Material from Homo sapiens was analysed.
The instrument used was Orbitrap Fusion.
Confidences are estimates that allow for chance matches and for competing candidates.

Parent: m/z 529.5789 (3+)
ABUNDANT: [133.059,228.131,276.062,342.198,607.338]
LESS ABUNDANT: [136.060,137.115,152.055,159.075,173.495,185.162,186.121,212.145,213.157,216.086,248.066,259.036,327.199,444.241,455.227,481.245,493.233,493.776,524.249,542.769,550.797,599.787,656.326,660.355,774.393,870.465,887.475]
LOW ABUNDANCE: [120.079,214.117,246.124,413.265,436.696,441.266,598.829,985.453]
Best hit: DC(cam)LNVLNK(+8)S(ph)NEGK(+8)
Match probability: 99%
Elemental formula: C48[13C]12H104N15[15N]4O26PS; Calculated monoisotopic mass: 1585.7142 Da; Mass error: +0.4 ppm; Organism: Homo sapiens; Neutral mass: 1585.715 Da; Order not shown by the fragments: D1-C2, N7-S9, N10-E11, G12-K13
Fragment annotation: y1-H2O = 137.115; int. VL-CO = 185.162; int. NV-CO = 186.121; y2 = 212.145; int. VL = 213.157; int. NV = 214.117; int. LN = 228.131; a2 = 248.066; b2 = 276.062; int. LNV = 327.199; y7++ = 436.696; y8-H3PO4++ = 444.241; y4 = 455.227; y8++ = 493.233; y9-H3PO4++ = 493.776; y5-H3PO4 = 524.249; y9++ = 542.769; y10-H3PO4++ = 550.797; y10++ = 599.787; y11-H3PO4++ = 607.338; y11++ = 656.326; y6-H3PO4 = 660.355; y7-H3PO4 = 774.393; y8-H3PO4 = 887.475; y8 = 985.453